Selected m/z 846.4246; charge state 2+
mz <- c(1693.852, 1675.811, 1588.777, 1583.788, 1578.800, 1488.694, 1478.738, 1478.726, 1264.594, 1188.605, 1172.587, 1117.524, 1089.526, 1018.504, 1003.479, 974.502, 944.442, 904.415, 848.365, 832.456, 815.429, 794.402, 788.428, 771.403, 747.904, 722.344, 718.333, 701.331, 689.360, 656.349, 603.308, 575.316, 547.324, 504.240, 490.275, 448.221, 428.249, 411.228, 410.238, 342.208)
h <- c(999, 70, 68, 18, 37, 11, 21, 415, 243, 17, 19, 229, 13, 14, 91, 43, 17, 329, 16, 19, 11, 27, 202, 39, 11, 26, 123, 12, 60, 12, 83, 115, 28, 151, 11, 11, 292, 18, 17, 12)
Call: NVK[hydroxyisobutyryl]FNVWDVGGQDK (confidence 0.90)
Formula: C76H114N20O24
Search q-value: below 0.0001
Protein: ADP-ribosylation factor 6 (Arf6, P62331)
Residues the ladder does not order: N1-V2, G10-K14
Peak identities:
b3-18	410.238
b3	428.249
y5	504.240
a4	547.324
b4	575.316
y6	603.308
b5	689.360
y7	718.333
b6-17	771.403
b6	788.428
y8	904.415
b7	974.502
y9	1003.479
b8	1089.526
y10	1117.524
b9	1188.605
y11	1264.594
y12	1478.726

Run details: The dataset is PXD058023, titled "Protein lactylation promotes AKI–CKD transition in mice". Taxon: Mus musculus. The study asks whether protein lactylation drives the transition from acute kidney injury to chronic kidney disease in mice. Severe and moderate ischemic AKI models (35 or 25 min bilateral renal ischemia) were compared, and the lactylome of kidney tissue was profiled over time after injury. Conditions of this sample: material: kidney. The proteins underwent trypsin digestion. Measurements were performed with timsTOF Pro as the instrument. These are deconvoluted peaks, so an ion of higher charge, the precursor included, can appear at its 1+ m/z.